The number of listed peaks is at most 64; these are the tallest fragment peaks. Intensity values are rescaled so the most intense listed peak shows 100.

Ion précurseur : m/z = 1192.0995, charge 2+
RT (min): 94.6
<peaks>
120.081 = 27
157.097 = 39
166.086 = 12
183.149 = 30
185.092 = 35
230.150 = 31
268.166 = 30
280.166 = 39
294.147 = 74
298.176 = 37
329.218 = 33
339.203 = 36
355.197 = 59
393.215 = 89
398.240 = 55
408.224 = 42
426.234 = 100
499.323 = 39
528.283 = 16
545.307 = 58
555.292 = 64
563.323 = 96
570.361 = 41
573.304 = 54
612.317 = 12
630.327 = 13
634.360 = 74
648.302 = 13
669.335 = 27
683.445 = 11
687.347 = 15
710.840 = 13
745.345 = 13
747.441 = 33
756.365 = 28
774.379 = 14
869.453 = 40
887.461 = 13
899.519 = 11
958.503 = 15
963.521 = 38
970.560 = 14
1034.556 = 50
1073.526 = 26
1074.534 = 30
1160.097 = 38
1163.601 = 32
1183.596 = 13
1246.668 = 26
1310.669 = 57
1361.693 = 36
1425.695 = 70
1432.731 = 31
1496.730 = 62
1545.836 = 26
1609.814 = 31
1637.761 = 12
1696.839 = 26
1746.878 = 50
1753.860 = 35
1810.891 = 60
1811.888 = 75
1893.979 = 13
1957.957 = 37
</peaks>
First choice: SPIGAFGGSLADFEASELAGIVM(ox)K, probability 99%
Modified residues: oxidation on M23
Chemical formula: C106H167N25O35S
Calculated monoisotopic mass: 2382.1777 Da
Share of listed intensity explained: 91%
Bonds covered: 19 of 23
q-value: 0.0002
Protein match: Acetyl-CoA acetyltransferase (THSYN_06770, A0A2K8U520)
Position in protein: 13-36
Species: Candidatus Thiodictyon
Order taken from the database: S1-P2, S16-E17, G20-I21, M23-K24
Ions assigned: 120.081 is Imm-F; 157.097 is a2; 185.092 is b2; 230.150 is y2-CH4SO; 268.166 is internal-PIG; 280.166 is b3-H2O; 294.147 is y2; 298.176 is b3; 329.218 is y3-CH4SO; 339.203 is internal-PIGA; 355.197 is b4; 393.215 is y3; 398.240 is a5; 408.224 is b5-H2O; 426.234 is b5; 499.323 is y5-CH4SO; 545.307 is a6; 555.292 is b6-H2O; 563.323 is y5; 570.361 is y6-CH4SO; 573.304 is b6; 612.317 is b7-H2O; 630.327 is b7; 634.360 is y6; 669.335 is b8-H2O; 683.445 is y7-CH4SO; 687.347 is b8; 747.441 is y7; 756.365 is b9-H2O; 774.379 is b9; 869.453 is b10-H2O; 887.461 is b10; 899.519 is y9-CH4SO; 958.503 is b11; 963.521 is y9; 970.560 is y10-CH4SO; 1034.556 is y10; 1073.526 is b12; 1074.534 is b12 M+1; 1160.097 is p-CH4SO^2+; 1163.601 is y11; 1246.668 is y12-CH4SO; 1310.669 is y12; 1361.693 is y13-CH4SO; 1425.695 is y13; 1432.731 is y14-CH4SO; 1496.730 is y14; 1609.814 is y15; 1696.839 is y16; 1753.860 is y17; 1810.891 is y18; 1811.888 is y18 M+1; 1957.957 is y19

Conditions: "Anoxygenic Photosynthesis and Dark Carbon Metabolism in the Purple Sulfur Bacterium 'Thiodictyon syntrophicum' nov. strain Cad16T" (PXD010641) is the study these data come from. The sample was sourced from Candidatus Thiodictyon syntrophicum str. Cad16. Recorded for this sample: strain: Cad16T; genome: GCA_002813775.1; material: cells from in situ dialysis bag culture; medium: autotrophic Pfennig's medium II; setting: Lake Cadagno chemocline, in situ. The digestion used trypsin. Spectra from Q Exactive, fragmentation method HCD.